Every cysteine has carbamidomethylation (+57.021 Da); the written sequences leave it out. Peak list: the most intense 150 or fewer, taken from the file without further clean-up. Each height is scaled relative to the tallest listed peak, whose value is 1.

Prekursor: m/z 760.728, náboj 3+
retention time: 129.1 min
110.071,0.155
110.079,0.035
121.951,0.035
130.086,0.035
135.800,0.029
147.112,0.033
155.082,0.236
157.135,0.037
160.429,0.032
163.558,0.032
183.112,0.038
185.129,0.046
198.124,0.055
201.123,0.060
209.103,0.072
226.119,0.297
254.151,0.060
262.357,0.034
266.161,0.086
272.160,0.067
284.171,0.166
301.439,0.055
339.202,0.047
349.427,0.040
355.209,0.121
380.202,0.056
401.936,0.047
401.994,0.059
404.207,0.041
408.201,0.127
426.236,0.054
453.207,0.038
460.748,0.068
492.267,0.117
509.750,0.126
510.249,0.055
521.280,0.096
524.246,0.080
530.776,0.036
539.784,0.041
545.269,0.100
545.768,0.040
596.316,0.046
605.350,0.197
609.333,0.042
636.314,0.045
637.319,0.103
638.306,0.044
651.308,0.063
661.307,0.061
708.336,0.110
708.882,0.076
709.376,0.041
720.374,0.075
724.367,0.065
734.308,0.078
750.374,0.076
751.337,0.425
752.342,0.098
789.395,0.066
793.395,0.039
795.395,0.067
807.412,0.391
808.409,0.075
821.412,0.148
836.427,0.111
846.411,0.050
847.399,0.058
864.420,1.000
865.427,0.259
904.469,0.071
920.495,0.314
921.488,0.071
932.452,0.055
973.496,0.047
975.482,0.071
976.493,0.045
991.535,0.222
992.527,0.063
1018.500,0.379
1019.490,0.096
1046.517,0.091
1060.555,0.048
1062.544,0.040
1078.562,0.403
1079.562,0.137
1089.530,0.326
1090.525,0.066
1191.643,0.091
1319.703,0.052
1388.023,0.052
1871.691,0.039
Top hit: [Carbamyl]-AVGHLDDLPGALSALSDLHAHK
Confidence: high, 90%
Other contenders: none in contention
PTMs: carbamylation on the N-terminus
Calculated monoisotopic mass: 2279.1658 Da
Matched intensity: 76%
Order not fixed by the main ion series: A1-H4
Ions assigned: imm. H at 110.07, y1-17 at 130.09, y1 at 147.11, int PG at 155.08, int AL-28 at 157.14, int LS-18 at 183.11, int AL at 185.13, int LS at 201.12, int HA at 209.10, int PGA at 226.12, int ALS-18 at 254.15, y2-18 at 266.16, int ALS at 272.16, y2 at 284.17, int LPGA at 339.20, y3 at 355.21, a4 at 380.20, y7(2+) at 404.21, b4 at 408.20, int PGALS at 426.24, int SDLH at 453.21, y8(2+) at 460.75, y4 at 492.27, b10(2+) at 509.75, b10(2+) iso1 at 510.25, b5 at 521.28, y10-18(2+) at 530.78, y10(2+) at 539.78, b11(2+) at 545.27, b11(2+) iso1 at 545.77, y5 at 605.35, b6 at 636.31, y14(2+) at 708.88, y6 at 720.37, b7 at 751.34, b7 iso1 at 752.34, y7-18 at 789.40, y7 at 807.41, y7 iso1 at 808.41, a8 at 836.43, b8-18 at 846.41, b8 at 864.42, b8 iso1 at 865.43, y8 at 920.50, y9 at 991.54, b10 at 1018.50, y10-18 at 1060.56, y10 at 1078.56, y10 iso1 at 1079.56, b11 at 1089.53, b11 iso1 at 1090.53, y11 at 1191.64, y13 at 1319.70

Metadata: This sample is of Sus scrofa domesticus origin. The proteins were cleaved with trypsin. Fragment spectra were generated by HCD and measured on Q Exactive HF.